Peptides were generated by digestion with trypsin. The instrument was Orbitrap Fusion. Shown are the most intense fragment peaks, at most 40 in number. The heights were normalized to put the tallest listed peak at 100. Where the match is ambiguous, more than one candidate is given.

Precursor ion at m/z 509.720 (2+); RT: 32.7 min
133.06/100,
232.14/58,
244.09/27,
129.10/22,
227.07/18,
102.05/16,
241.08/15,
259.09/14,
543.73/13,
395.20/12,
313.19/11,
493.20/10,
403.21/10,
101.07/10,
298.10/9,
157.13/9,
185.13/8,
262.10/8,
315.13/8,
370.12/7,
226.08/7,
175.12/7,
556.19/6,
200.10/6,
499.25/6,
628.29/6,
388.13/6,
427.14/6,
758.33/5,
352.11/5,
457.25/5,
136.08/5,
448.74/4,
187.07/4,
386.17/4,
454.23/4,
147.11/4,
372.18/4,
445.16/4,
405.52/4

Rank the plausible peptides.
  LAQGEEEEN (0.99)

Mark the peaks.
133.06 is y1+ +N; 262.10 is y2+ +E; 185.13 is b2+ +LA; 313.19 is b3+ +Q; 499.25 is b5+ +GE; 628.29 is b6+ +E; 244.09 is y2-H2O+; 157.13 is a2+; 315.13 is int. QGE; 370.12 is int. EEE-H2O; 386.17 is int. AQGE; 388.13 is int. EEE; 445.16 is int. GEEE; 101.07 is imm. Q; 102.05 is imm. E

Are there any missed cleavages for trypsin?
Count: 0.